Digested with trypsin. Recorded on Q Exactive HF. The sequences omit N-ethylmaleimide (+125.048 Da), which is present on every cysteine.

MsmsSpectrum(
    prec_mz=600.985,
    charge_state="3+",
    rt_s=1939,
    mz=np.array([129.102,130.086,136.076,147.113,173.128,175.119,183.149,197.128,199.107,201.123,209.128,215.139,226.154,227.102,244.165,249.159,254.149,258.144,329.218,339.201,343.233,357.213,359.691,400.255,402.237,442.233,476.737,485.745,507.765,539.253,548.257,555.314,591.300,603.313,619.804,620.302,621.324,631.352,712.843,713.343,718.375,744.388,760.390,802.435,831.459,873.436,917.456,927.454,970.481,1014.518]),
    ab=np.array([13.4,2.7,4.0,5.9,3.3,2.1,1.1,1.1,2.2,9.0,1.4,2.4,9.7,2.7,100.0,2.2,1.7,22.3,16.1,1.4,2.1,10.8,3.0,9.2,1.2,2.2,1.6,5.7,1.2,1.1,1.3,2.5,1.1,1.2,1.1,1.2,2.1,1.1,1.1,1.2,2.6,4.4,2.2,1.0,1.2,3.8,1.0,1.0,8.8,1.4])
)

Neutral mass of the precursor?
1799.933 Da. Working: subtract the proton mass 1.00728 from the m/z, then multiply by 3.

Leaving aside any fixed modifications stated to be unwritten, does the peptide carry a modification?
Modifications to report: none.

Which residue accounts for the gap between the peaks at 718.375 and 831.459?
The gap equals 113.084 and corresponds to leucine or isoleucine (L/I), which has a residue mass of 113.084.

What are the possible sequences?
YLKSEPIPETNEGPVK
Conf.: good
Close rivals: nothing close

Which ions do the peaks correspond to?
{"329.218": "internal LKS", "129.102": "y1-H2O+", "400.255": "y4+", "970.481": "y9+", "147.113": "y1+", "485.745": "y9++", "744.388": "y7+", "136.076": "imm Y", "873.436": "y8+", "359.691": "b6++", "130.086": "y1-NH3+", "718.375": "b6+", "249.159": "a2+", "621.324": "b5+", "343.233": "y3+", "254.149": "internal GPV", "476.737": "y9-H2O++", "603.313": "b5-H2O+", "831.459": "b7+"}

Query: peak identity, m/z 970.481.
The ion y9+ gives the peak at m/z 970.481; it corresponds to the last 9 residues (PETNEGPVK), charge 1+.

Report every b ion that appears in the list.
b5, b6 and b7.

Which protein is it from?
Protein disulfide-isomerase A3 (Pdia3, P11598), residues 364 to 379.